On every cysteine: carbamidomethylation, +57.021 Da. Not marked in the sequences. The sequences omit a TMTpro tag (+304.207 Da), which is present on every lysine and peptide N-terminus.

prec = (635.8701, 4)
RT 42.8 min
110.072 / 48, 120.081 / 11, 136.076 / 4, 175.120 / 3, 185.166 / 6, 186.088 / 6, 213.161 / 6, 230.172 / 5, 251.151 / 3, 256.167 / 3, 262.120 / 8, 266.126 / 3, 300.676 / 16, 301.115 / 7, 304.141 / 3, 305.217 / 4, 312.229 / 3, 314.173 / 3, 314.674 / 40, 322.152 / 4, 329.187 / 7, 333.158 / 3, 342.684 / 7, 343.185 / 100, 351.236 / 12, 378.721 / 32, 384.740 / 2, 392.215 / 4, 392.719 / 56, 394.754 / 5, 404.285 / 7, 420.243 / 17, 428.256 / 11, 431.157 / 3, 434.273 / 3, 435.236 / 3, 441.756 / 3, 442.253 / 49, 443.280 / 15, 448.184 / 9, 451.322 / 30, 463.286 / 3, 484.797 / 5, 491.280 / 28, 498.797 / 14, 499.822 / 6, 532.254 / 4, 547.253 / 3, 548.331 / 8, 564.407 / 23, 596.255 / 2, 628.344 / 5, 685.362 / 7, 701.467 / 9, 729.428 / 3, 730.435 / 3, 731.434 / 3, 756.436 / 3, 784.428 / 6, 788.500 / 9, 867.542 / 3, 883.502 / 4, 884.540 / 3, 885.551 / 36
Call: DAHGVVIVFNADIPSHLK
P(correct): 0.99
Lower-ranked matches: none
Modified residues: only the fixed ones; Elemental formula: C104[13C]14H188N26[15N]4O31; Error: +4.1 ppm; Bonds covered: 14 of 17; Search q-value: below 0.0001; Protein: Intraflagellar transport protein 22 homolog (Ift22, Q9DAI2); Residues: 80-97; Species: Mus musculus
Ions assigned:
110.072 / 48 <imm H>, 120.081 / 11 <imm F>, 136.076 / 4 <none>, 175.120 / 3 <none>, 185.166 / 6 <VI-CO internal>, 186.088 / 6 <NA internal>, 213.161 / 6 <VI internal>, 230.172 / 5 <none>, 251.151 / 3 <HL internal>, 256.167 / 3 <GVV internal>, 262.120 / 8 <FN internal>, 266.126 / 3 <AHG internal>, 300.676 / 16 <none>, 301.115 / 7 <NAD internal>, 304.141 / 3 <PSH-H2O internal>, 305.217 / 4 <tag ion>, 312.229 / 3 <VVI internal>, 314.173 / 3 <none>, 314.674 / 40 <b3++>, 322.152 / 4 <PSH internal>, 329.187 / 7 <none>, 333.158 / 3 <FNA internal>, 342.684 / 7 <none>, 343.185 / 100 <b4++>, 351.236 / 12 <y3++>, 378.721 / 32 <none>, 384.740 / 2 <none>, 392.215 / 4 <none>, 392.719 / 56 <b5++>, 394.754 / 5 <y4++>, 404.285 / 7 <none>, 420.243 / 17 <b1>, 428.256 / 11 <none>, 431.157 / 3 <none>, 434.273 / 3 <y5-H2O++>, 435.236 / 3 <IPSH internal>, 441.756 / 3 <none>, 442.253 / 49 <b6++>, 443.280 / 15 <y5++>, 448.184 / 9 <FNAD internal>, 451.322 / 30 <y1>, 463.286 / 3 <a2>, 484.797 / 5 <none>, 491.280 / 28 <b2>, 498.797 / 14 <b7++>, 499.822 / 6 <y6++>, 532.254 / 4 <none>, 547.253 / 3 <none>, 548.331 / 8 <b8++>, 564.407 / 23 <y2>, 596.255 / 2 <none>, 628.344 / 5 <b3>, 685.362 / 7 <b4>, 701.467 / 9 <y3>, 729.428 / 3 <none>, 730.435 / 3 <none>, 731.434 / 3 <none>, 756.436 / 3 <a5>, 784.428 / 6 <b5>, 788.500 / 9 <y4>, 867.542 / 3 <y5-H2O>, 883.502 / 4 <b6>, 884.540 / 3 <none>, 885.551 / 36 <y5>

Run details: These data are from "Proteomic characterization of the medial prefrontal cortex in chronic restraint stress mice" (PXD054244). Organism of origin: Mus musculus. Sample conditions: material: medial prefrontal cortex. The protease here was trypsin. The experiment used Orbitrap Fusion Lumos as its mass spectrometer.